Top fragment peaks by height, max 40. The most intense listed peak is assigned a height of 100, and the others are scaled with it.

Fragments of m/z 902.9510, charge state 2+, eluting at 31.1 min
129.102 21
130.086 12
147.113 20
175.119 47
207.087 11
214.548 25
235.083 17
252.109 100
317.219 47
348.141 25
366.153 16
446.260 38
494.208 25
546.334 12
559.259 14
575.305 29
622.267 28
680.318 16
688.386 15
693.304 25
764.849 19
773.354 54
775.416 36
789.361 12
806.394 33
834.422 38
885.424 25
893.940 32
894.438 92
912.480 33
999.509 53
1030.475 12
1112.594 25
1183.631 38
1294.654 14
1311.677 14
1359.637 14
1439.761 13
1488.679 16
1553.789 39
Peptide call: HNNQQALSHSIEEGLK
Assignment confidence: high
Modified residues: none
Mass error: +0.6 ppm
Intensity explained: 90%
Bond coverage: 15 of 15
Source protein: E3 ubiquitin-protein ligase RING2 (Rnf2, Q9CQJ4)
Protein positions: 134-149
Neutral mass: 1803.887 Da
Fragment assignments:
mz,ion
129.102,y1-H2O
130.086,y1-NH3
147.113,y1
235.083,b2-NH3
252.109,b2
317.219,y3
348.141,b3-H2O
366.153,b3
446.260,y4
494.208,b4
559.259,b10²⁺
575.305,y5
622.267,b5
680.318,b12²⁺
688.386,y6
693.304,b6
764.849,b14-NH3²⁺
773.354,b14²⁺
775.416,y7
789.361,b7-NH3
806.394,b7
834.422,y15²⁺
893.940,parent-H2O²⁺
894.438,parent-NH3²⁺
912.480,y8
999.509,y9
1030.475,b9
1112.594,y10
1183.631,y11
1294.654,y12-NH3
1311.677,y12
1359.637,b12
1439.761,y13
1488.679,b13
1553.789,y14

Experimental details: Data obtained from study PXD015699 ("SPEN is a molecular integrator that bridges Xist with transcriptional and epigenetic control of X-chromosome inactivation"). Organism(s): Mus musculus. Experimental condition: material: nuclear extract; extract: GFP-trap immunoprecipitate. enzyme=trypsin. Fragmentation by HCD; spectra measured on Q Exactive HF-X.